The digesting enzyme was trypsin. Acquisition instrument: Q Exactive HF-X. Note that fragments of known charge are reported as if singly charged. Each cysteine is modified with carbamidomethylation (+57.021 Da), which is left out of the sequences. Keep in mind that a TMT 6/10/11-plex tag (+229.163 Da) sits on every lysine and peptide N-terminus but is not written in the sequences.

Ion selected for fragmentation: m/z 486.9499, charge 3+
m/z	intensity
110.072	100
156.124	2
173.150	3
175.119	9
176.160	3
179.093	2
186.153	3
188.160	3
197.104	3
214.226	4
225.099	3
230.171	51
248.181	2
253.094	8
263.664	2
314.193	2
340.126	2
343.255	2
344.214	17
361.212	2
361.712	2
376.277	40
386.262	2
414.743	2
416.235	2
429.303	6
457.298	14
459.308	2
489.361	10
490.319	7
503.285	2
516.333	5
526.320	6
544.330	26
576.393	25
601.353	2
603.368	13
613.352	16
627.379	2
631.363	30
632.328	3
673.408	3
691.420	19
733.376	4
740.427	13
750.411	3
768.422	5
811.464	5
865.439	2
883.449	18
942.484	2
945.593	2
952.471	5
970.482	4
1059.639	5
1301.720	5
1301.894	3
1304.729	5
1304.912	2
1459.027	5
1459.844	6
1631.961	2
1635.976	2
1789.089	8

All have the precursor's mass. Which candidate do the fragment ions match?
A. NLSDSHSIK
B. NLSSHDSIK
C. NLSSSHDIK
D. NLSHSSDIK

B; NLSSHDSIK. Tally of matched b and y ions: 8 for A, 12 for B, 8 for C and 8 for D.

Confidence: high, 99%
Fragment annotation:
110.072	imm H
197.104	int. SH-CO
225.099	int. SH
230.171	tag ion
253.094	int. HD
340.126	int. SHD
344.214	b1
376.277	y1
414.743	y5++
429.303	a2
457.298	b2
489.361	y2
516.333	a3
526.320	b3-H2O
544.330	b3
576.393	y3
603.368	a4
613.352	b4-H2O
631.363	b4
673.408	y4-H2O
691.420	y4
740.427	a5
750.411	b5-H2O
768.422	b5
865.439	b6-H2O
883.449	b6
942.484	a7
952.471	b7-H2O
970.482	b7